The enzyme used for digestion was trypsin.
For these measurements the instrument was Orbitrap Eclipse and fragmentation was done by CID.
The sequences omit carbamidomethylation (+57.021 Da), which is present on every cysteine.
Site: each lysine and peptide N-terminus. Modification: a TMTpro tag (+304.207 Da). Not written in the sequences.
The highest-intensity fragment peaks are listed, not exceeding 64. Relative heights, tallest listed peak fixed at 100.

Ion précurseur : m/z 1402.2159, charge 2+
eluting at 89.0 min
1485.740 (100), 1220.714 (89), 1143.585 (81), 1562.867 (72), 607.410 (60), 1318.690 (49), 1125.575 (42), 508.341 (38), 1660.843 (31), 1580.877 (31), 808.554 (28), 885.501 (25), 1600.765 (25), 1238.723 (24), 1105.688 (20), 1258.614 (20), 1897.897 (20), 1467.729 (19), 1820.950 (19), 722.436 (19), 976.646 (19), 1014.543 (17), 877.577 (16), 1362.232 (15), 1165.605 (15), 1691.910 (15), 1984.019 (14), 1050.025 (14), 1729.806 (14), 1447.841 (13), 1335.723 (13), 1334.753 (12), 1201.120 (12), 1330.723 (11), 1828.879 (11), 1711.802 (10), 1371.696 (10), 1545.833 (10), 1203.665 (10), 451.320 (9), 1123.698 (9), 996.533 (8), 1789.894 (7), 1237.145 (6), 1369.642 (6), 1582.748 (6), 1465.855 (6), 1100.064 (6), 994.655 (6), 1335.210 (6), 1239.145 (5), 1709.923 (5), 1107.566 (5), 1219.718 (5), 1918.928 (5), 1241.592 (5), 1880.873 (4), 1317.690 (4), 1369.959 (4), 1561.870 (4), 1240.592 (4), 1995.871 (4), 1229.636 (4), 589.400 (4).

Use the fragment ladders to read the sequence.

The uncharged mass of the precursor at m/z 1402.2159 (2+) is 2802.417 Da.

y series from the C-terminal end, starting value H2O + H+ (19.018):
y1 451.320: +432.302 = K(+304.21)
y2 508.341: +57.021 = G
y3 607.410: +99.069 = V
y4 722.436: +115.026 = D
y5 885.501: +163.065 = Y
y6 1014.543: +129.042 = E
y7 1143.585: +129.042 = E
y8 1258.614: +115.029 = D
y9 1371.696: +113.082 = L/I
y10 1485.740: +114.044 = N
y11 1600.765: +115.025 = D
y12 1729.806: +129.041 = E
y13 1828.879: +99.073 = V
y14 1995.871: +166.992 = S(+79.97)
Gap from the last y ion to MH+: 807.55 = possibly A + K(+304.21), after taking off the terminal +304.21

b ladder, starting at 1.007 for a proton, read from the N-terminus:
b2 808.554: +807.547 = possibly A + K(+304.21), after taking off the terminal +304.21
b? 1203.665: +395.111 = a gap of unknown composition
b? 1318.690: +115.025 = D
b? 1660.843: +342.153 = a gap of unknown composition
b? 1789.894: +129.051 = E
b? 1918.928: +129.034 = E

What the steps support is [807.547 Da]S[Phospho]VEDNLDEEYDVGK; they leave the rest open. I and L are not distinguished.

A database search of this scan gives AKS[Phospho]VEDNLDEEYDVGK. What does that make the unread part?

807.547 = [TMTpro]-AK[TMTpro] (calculated 807.546)
Total: 2802.415 Da calculated, 2802.417 Da from the precursor.

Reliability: 99%
Peak identities:
- y1, 451.32
- y2, 508.34
- y3-H2O, 589.40
- y3, 607.41
- y4, 722.44
- b2, 808.55
- b3-H3PO4, 877.58
- y5, 885.50
- b4-H3PO4, 976.65
- y6-H2O, 996.53
- y6, 1014.54
- b13-H3PO4^2, 1050.03
- b5-H3PO4, 1105.69
- y7-H2O, 1125.58
- y7, 1143.59
- y15-H3PO4^2, 1165.61
- b5, 1203.67
- b6-H3PO4, 1220.71
- y8-H2O, 1240.59
- y8-NH3, 1241.59
- y8, 1258.61
- b6, 1318.69
- b7-H3PO4, 1334.75
- y9, 1371.70
- b8-H3PO4, 1447.84
- y10-H2O, 1467.73
- y10, 1485.74
- b9-H3PO4, 1562.87
- y11-H2O, 1582.75
- y11, 1600.77
- b9, 1660.84
- b10-H3PO4, 1691.91
- y12-H2O, 1711.80
- y12, 1729.81
- b10, 1789.89
- b11-H3PO4, 1820.95
- y13, 1828.88
- y14-H3PO4, 1897.90
- b11, 1918.93
- b12-H3PO4, 1984.02
- y14, 1995.87